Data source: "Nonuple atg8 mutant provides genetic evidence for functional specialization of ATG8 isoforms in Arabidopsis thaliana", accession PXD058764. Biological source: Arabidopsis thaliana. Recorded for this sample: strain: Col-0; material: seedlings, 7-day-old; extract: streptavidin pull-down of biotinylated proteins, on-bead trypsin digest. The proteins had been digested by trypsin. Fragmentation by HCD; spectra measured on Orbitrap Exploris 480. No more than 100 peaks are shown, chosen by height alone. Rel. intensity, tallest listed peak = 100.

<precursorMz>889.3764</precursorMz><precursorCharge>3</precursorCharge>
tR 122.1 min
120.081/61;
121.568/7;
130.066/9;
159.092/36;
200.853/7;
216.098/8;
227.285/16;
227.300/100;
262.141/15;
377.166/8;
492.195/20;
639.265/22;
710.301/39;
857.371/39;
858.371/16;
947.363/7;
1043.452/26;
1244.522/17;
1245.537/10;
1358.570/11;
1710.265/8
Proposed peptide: LGDDQESDSLFTNSNWFAFDDDK
Match probability: 0.90
Modifications: none
Calculated monoisotopic mass: 2665.1092 Da
Explained intensity: 68%
Bonds covered: 10 of 22
Observed mass: 2665.107 Da
Peak annotations: imm F at 120.08; y6 at 710.30; y7 at 857.37; imm W at 159.09; y8 at 1043.45; y5 at 639.27; y4 at 492.20; y10 at 1244.52; y7 M+1 at 858.37; y2 at 262.14; y11 at 1358.57; TN internal at 216.10; y3 at 377.17; b9 at 947.36